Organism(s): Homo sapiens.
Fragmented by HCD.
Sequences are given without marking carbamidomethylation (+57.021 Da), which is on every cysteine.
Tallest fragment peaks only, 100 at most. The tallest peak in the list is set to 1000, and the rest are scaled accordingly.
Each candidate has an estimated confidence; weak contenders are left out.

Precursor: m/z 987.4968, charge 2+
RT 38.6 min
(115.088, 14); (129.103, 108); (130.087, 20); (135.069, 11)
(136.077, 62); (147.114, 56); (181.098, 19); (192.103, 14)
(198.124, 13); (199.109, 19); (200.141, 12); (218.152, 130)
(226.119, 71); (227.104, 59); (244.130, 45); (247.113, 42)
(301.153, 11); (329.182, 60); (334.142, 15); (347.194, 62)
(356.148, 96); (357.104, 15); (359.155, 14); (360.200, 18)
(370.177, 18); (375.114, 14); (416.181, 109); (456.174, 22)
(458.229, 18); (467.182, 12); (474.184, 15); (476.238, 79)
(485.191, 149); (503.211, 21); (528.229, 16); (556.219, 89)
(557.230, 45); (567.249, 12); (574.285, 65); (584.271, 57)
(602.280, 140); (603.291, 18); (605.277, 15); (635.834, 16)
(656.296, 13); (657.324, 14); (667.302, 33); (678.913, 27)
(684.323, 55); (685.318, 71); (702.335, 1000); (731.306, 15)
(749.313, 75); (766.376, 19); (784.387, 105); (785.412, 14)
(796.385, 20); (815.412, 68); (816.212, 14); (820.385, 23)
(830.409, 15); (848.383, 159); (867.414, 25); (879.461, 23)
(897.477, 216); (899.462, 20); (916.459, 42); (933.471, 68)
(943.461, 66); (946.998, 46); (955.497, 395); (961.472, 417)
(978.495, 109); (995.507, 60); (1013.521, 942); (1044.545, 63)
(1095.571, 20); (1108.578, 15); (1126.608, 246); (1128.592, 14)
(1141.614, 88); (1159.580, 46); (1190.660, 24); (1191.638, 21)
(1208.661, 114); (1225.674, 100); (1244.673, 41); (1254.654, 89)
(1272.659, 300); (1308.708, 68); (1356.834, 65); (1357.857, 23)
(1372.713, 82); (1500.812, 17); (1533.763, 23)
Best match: KDGDSVM[Oxidation]VLPTIPEEEAK
Probability: 0.99
Competing matches: none in contention
Modifications: oxidation on M7
Formula: C84H140N20O32S
Precursor mass error: +6.4 ppm
Share of listed intensity explained: 86%
Protein match: Peroxiredoxin-6 (PRDX6, P30041)
Residues: 182-199
Organism: Homo sapiens
Peak labels: {"y1+": 147.114, "y2+": 218.152, "y3+": 347.194, "y4+": 476.238, "y5+": 605.277, "y6+": 702.335, "y7+": 815.412, "y8+": 916.459, "y9+": 1013.521, "y10+": 1126.608, "y11+": 1225.674, "y12+": 1372.713, "b2+": 244.130, "b3+": 301.153, "b4+": 416.181, "b5+": 503.211, "b6+": 602.280, "b7+": 749.313, "b8+": 848.383, "b9+": 961.472, "b11+": 1159.580, "b12+": 1272.659, "y1-H2O+": 129.103, "y1-NH3+": 130.087, "y2-H2O+": 200.141, "y3-H2O+": 329.182, "y4-H2O+": 458.229, "y6-H2O+": 684.323, "y6-NH3+": 685.318, "y9-H2O+": 995.507, "y10-H2O+": 1108.578, "y11-NH3+": 1208.661, "y12-CH4SO+": 1308.708, "b2-H2O+": 226.119, "b2-NH3+": 227.104, "b6-H2O+": 584.271, "b7-H2O+": 731.306, "b8-CH4SO+": 784.387, "b9-CH4SO+": 897.477, "b9-H2O+": 943.461, "b11-CH4SO+": 1095.571, "b12-H2O+": 1254.654, "a6+": 574.285, "a9+": 933.471, "parent-CH4SO++": 955.497, "parent-H2O++": 978.495, "internal PT-H2O": 181.098, "internal PT": 199.109, "internal VM[Oxidation]": 247.113, "internal SVM[Oxidation]": 334.142, "internal PEE": 356.148, "internal M[Oxidation]VL": 360.200, "internal DGDS": 375.114, "internal PEEE": 485.191}